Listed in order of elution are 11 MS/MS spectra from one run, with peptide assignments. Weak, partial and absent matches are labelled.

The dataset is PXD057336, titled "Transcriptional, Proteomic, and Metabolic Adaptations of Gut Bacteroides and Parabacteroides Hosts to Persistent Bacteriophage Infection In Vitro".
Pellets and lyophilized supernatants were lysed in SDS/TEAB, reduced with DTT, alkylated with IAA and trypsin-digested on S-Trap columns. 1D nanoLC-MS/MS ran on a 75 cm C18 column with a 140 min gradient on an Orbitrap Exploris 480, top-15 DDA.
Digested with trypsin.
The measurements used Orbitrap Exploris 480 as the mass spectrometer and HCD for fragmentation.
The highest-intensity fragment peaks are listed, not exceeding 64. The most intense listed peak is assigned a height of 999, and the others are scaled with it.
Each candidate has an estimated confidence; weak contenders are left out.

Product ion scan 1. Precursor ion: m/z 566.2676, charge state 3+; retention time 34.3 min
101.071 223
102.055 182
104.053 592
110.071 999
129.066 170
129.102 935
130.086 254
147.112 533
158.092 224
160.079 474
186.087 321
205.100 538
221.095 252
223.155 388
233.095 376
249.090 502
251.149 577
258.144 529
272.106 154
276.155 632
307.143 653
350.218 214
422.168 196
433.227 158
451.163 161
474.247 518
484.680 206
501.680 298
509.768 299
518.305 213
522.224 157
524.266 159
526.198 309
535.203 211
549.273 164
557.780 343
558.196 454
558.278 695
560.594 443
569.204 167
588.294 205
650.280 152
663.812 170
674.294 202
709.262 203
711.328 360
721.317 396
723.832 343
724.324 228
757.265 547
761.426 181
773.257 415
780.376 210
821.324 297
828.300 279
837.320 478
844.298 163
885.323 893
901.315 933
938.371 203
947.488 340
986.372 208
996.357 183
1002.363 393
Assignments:
- 147.112: y1
- 276.155: y2
- 522.224: y4
- 650.280: y5
- 721.317: y6
- 674.294: y12^2+
- 723.832: y13^2+
- 780.376: y14^2+
- 251.149: b2
- 350.218: b3
- 524.266: b10^2+
- 588.294: b11^2+
- 711.328: b13^2+
- 129.102: y1-H2O
- 130.086: y1-NH3
- 258.144: y2-H2O
- 223.155: a2
- 560.594: prec-NH3^3+
- 101.071: immonium Q
- 102.055: immonium E
- 104.053: immonium M
- 110.071: immonium H
Call: HLVKED(-h2o)GSQAQMDEK
Match probability: 0.40
Close rivals: HLVKEDGS(-h2o)QAQMDEK (confidence 0.25); HLVKE(-h2o)DGSQAQMDEK (confidence 0.20)
Localization is not certain.

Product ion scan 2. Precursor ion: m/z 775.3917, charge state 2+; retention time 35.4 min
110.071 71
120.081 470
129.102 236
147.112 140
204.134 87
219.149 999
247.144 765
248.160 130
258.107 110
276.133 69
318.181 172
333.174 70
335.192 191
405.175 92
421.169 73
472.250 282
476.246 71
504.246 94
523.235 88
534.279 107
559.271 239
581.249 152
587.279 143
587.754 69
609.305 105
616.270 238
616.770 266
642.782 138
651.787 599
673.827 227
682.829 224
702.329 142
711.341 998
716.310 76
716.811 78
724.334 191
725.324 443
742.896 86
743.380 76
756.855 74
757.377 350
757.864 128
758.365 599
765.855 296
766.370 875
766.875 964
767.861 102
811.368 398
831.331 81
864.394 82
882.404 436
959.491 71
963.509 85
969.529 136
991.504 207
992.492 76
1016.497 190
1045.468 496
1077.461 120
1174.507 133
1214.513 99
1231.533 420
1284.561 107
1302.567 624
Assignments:
- 147.112: y1
- 204.134: y2
- 333.174: y3
- 581.249: y5
- 959.491: y9
- 1016.497: y10
- 682.829: y13^2+
- 711.341: y14^2+
- 534.279: b5
- 969.529: b10
- 609.305: b12^2+
- 673.827: b13^2+
- 702.329: b14^2+
- 129.102: y1-H2O
- 766.370: prec-H2O^2+
- 766.875: prec-NH3^2+
- 110.071: immonium H
Call: KGPNHGPAPIPEEGK, carrying a sodium ion in place of a proton (+21.982 Da) at an undetermined site
Match probability: 0.90

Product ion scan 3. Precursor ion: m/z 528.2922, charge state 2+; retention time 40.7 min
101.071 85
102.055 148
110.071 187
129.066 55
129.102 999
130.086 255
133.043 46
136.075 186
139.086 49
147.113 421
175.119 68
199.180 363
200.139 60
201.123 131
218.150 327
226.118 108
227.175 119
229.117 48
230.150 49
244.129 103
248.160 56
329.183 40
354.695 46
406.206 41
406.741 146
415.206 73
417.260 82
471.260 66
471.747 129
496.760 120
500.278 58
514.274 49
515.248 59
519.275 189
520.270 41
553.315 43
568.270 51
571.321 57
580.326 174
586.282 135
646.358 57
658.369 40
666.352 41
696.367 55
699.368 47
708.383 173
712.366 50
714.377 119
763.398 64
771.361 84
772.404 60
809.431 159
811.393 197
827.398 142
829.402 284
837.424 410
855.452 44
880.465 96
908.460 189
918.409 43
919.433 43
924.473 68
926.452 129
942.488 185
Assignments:
- 147.113: y1
- 218.150: y2
- 417.260: b3
- 580.326: b4
- 708.383: b5
- 354.695: b5^2+
- 837.424: b6
- 908.460: b7
- 129.102: y1-H2O
- 130.086: y1-NH3
- 200.139: y2-H2O
- 201.123: y2-NH3
- 329.183: y3-H2O
- 809.431: a6
- 880.465: a7
- 519.275: prec-NH3^2+
- 101.071: immonium Q
- 102.055: immonium E
- 136.075: immonium Y
Call: RFLYQEAK selected as M+1
Match probability: 0.99
Share of listed intensity explained: 51%
Residues whose order the peaks leave open: R1-L3

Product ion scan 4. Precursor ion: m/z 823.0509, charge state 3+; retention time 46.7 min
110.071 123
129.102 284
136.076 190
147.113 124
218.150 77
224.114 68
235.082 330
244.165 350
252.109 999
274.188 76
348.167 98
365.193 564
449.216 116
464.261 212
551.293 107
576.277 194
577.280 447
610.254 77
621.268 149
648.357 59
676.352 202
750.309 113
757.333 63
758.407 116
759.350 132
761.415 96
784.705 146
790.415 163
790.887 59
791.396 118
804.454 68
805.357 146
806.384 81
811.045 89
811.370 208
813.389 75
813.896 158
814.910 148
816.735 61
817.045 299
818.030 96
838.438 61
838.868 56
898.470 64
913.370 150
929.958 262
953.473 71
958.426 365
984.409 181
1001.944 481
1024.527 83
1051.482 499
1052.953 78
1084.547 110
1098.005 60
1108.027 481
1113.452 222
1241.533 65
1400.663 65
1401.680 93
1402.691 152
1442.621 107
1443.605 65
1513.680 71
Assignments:
- 147.113: y1
- 218.150: y2
- 449.216: y4
- 621.268: y6
- 750.309: y7
- 913.370: y8
- 984.409: y9
- 1113.452: y10
- 1241.533: y11
- 1442.621: y13
- 757.333: y14^2+
- 838.868: y15^2+
- 958.426: y18^2+
- 1001.944: y19^2+
- 1051.482: y20^2+
- 1108.027: y21^2+
- 784.705: y22^3+
- 252.109: b2
- 365.193: b3
- 464.261: b4
- 551.293: b5
- 790.415: b8
- 953.473: b9
- 1024.527: b10
- 129.102: y1-H2O
- 235.082: b2-NH3
- 348.167: b3-NH3
- 224.114: a2
- 817.045: prec-NH3^3+
- 110.071: immonium H
- 136.076: immonium Y
Call: NHLVSPAAYASNKEAYEGDC(cam)AAK selected as M+1
Match probability: 0.99
Share of listed intensity explained: 63%
Residues whose order the peaks leave open: P6-A8, S11-N12, G18-D19, C20-A21

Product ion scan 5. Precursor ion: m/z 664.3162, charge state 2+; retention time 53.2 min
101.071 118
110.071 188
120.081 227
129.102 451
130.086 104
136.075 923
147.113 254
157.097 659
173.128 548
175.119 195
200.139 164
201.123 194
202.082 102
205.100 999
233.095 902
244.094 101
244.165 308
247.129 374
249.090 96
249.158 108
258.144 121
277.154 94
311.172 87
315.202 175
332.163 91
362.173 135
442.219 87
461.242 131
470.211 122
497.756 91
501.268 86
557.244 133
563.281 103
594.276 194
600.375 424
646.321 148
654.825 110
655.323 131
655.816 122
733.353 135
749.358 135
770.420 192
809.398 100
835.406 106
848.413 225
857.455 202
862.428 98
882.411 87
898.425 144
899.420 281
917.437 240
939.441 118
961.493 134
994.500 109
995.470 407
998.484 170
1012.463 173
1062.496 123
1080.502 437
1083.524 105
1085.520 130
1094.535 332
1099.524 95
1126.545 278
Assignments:
- 247.129: y2
- 594.276: y5
- 809.398: y7
- 995.470: y9
- 1094.535: y10
- 233.095: b2
- 332.163: b3
- 646.321: b6
- 733.353: b7
- 917.437: b9
- 1080.502: b10
- 899.420: b9-H2O
- 1062.496: b10-H2O
- 205.100: a2
- 129.102: internal-VG-CO
- 157.097: internal-VG
- 249.158: internal-YL-CO
- 258.144: internal-EK
- 277.154: internal-YL
- 461.242: internal-PSYL
- 136.075: immonium Y
Call: TMVGEKSPSYLD selected as M+1
Match probability: 0.99
Share of listed intensity explained: 51%
Residues whose order the peaks leave open: T1-M2, G4-E5, P8-S9, L11-D12

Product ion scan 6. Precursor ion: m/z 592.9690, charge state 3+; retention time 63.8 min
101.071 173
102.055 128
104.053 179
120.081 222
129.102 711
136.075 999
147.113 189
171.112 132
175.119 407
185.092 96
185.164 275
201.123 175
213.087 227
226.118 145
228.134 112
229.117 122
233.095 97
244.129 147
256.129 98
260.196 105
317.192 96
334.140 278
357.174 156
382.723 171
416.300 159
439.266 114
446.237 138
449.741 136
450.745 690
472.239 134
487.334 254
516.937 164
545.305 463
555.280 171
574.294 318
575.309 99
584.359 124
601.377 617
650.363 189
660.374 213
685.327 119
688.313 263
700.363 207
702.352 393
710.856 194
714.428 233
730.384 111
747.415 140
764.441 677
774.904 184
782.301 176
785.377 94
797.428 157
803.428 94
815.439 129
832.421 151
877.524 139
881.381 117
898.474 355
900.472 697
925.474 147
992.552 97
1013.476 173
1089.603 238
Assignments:
- 175.119: y1
- 317.192: y3
- 446.237: y4
- 574.294: y5
- 702.352: y6
- 815.439: y7
- 185.092: b2
- 256.129: b3
- 685.327: y6-NH3
- 797.428: y7-H2O
- 898.474: y8-H2O
- 449.741: y8-H2O^2+
- 228.134: a3
- 101.071: immonium Q
- 102.055: immonium E
- 120.081: immonium F
Call: SPAAPFTTSTLQQEAAR selected as M+1
Match probability: 0.99
Share of listed intensity explained: 21%
Protein match: DNA topoisomerase 1 (topA, A0A139L1X4)
Protein's organism: Bacteroides intestinalis
Residues whose order the peaks leave open: S1-P2, A4-T10

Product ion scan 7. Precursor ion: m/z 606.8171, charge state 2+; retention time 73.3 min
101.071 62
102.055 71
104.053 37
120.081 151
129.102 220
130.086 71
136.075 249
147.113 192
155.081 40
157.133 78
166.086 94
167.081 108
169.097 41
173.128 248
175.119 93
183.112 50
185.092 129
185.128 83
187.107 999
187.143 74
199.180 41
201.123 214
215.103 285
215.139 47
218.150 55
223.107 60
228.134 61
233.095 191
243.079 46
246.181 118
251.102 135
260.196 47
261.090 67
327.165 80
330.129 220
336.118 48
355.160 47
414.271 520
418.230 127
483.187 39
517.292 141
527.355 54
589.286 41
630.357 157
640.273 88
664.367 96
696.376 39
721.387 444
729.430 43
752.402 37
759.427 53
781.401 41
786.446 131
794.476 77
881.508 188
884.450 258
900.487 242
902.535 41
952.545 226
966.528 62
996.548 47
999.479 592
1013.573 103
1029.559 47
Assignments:
- 147.113: y1
- 260.196: y2
- 414.271: y4
- 527.355: y5
- 794.476: y8
- 881.508: y9
- 952.545: y10
- 261.090: b2
- 129.102: y1-H2O
- 130.086: y1-NH3
- 243.079: b2-H2O
- 102.055: a1
- 233.095: a2
- 355.160: internal-SN(-nh3)GL
- 104.053: immonium M
Call: EMASN(-nh3)GLIPGIK
Match probability: 0.70

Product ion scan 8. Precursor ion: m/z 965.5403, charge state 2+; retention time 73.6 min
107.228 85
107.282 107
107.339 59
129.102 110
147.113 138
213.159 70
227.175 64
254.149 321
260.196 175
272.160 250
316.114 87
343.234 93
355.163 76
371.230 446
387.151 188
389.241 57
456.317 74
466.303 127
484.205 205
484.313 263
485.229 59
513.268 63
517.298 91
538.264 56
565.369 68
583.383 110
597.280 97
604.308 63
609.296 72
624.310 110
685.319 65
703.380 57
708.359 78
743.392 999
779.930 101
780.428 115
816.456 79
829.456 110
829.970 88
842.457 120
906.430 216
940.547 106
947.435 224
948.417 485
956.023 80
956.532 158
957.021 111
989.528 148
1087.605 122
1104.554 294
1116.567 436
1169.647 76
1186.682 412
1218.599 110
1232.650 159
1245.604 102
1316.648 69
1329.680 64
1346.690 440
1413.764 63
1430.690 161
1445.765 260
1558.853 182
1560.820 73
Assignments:
- 147.113: y1
- 260.196: y2
- 389.241: y3
- 517.298: y4
- 743.392: y6
- 842.457: y7
- 989.528: y8
- 1104.554: y9
- 1232.650: y10
- 1346.690: y11
- 1445.765: y12
- 1558.853: y13
- 779.930: y13^2+
- 829.456: y14^2+
- 272.160: b3
- 371.230: b4
- 484.313: b5
- 583.383: b6
- 940.547: b9
- 1087.605: b10
- 1186.682: b11
- 129.102: y1-H2O
- 1329.680: y11-NH3
- 254.149: b3-H2O
- 466.303: b5-H2O
- 565.369: b6-H2O
- 1169.647: b11-NH3
- 343.234: a4
- 456.317: a5
- 956.023: prec-H2O^2+
- 956.532: prec-NH3^2+
- 213.159: internal-IV
- 355.163: internal-PEQ
- 387.151: internal-EQE
- 484.205: internal-PEQE
- 780.428: y13^2+ isotope
Call: ASIVLVNKDFVPEQEIK selected as M+1
Match probability: 0.99
Share of listed intensity explained: 67%
Protein match: UDP-3-O-acylglucosamine N-acyltransferase (lpxD, A0A414LBL6)
Protein's organism: Bacteroides intestinalis
Residues whose order the peaks leave open: A1-I3, P12-E13

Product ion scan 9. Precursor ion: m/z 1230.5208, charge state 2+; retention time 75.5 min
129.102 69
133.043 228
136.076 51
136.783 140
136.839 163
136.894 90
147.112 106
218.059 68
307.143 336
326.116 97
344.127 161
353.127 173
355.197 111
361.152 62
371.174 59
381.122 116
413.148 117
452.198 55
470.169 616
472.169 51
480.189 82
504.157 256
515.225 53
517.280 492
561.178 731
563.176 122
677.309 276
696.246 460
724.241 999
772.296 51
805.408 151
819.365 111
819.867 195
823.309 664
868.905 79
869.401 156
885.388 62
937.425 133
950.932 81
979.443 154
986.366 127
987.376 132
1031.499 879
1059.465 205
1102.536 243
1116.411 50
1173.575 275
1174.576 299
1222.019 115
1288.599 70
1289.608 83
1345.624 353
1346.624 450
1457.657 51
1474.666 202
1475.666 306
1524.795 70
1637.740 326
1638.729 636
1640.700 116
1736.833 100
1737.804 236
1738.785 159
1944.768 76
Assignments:
- 147.112: y1
- 307.143: y2
- 517.280: y4
- 677.309: y5
- 805.408: y6
- 1031.499: y8
- 1102.536: y9
- 1173.575: y10
- 1288.599: y11
- 1345.624: y12
- 1474.666: y13
- 1637.740: y14
- 819.365: y14^2+
- 868.905: y15^2+
- 344.127: b3
- 504.157: b4
- 561.178: b5
- 724.241: b6
- 823.309: b7
- 986.366: b8
- 129.102: y1-H2O
- 326.116: b3-H2O
- 696.246: a6
- 218.059: internal-C(cam)G
- 355.197: internal-PEK
- 361.152: internal-TVC(cam)
- 371.174: internal-C(cam)PL
- 381.122: internal-C(cam)GY
- 480.189: internal-VC(cam)GY
- 515.225: internal-PEKC(cam)
- 133.043: immonium C(cam)
- 136.076: immonium Y
- 819.867: y14^2+ isotope
- 869.401: y15^2+ isotope
- 987.376: b8 isotope
- 1174.576: y10 isotope
- 1289.608: y11 isotope
- 1346.624: y12 isotope
- 1475.666: y13 isotope
Call: C(pyrocam)TVC(cam)GYVYEGDAAPEKC(cam)PLC(cam)K
Match probability: 0.70

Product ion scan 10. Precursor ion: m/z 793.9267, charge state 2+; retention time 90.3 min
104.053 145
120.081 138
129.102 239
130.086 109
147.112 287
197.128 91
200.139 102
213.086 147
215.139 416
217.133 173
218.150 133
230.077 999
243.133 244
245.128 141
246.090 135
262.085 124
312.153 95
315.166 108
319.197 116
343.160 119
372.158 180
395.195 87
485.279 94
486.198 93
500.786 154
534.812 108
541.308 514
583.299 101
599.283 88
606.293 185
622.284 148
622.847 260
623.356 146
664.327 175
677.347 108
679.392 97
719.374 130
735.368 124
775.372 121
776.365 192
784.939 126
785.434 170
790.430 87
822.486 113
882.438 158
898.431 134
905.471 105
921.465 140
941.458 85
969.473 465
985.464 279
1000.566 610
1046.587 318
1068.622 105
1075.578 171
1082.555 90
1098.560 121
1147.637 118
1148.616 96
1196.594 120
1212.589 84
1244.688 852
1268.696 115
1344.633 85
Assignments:
- 147.112: y1
- 677.347: y6
- 790.430: y7
- 1000.566: y9
- 500.786: y9^2+
- 1147.637: y10
- 1244.688: y11
- 622.847: y11^2+
- 679.392: y12^2+
- 230.077: b2
- 343.160: b3
- 129.102: y1-H2O
- 130.086: y1-NH3
- 315.166: a3
- 120.081: immonium F
Call: NN(deam)LPFPLIADTDKK
Match probability: 0.60
Close rivals: N(deam)NLPFPLIADTDKK (confidence 0.35)
Localization is not certain.

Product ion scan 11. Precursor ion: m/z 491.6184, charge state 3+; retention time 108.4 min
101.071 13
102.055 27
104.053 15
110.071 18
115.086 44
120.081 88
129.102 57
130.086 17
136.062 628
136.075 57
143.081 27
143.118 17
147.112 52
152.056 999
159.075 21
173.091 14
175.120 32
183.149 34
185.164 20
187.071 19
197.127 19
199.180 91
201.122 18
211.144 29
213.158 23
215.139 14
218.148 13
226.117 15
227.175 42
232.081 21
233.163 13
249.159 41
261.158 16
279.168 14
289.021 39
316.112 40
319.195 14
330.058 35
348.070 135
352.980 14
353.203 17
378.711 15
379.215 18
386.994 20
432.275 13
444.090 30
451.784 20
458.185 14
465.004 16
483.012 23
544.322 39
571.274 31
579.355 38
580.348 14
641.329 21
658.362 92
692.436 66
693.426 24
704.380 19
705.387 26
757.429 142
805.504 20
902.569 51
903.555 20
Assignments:
- 147.112: y1
- 218.148: y2
- 319.195: y3
- 432.275: y4
- 579.355: y5
- 692.436: y6
- 805.504: y7
- 902.569: y8
- 451.784: y8^2+
- 143.081: b2
- 458.185: b5
- 571.274: b6
- 129.102: y1-H2O
- 130.086: y1-NH3
- 201.122: y2-NH3
- 115.086: a2
- 102.055: immonium E
- 120.081: immonium F
Call: AAN(deam)AEIPIIFLTAK
Match probability: 0.85
Error: +3.2 ppm
Share of listed intensity explained: 17%
Residues whose order the peaks leave open: N3-E5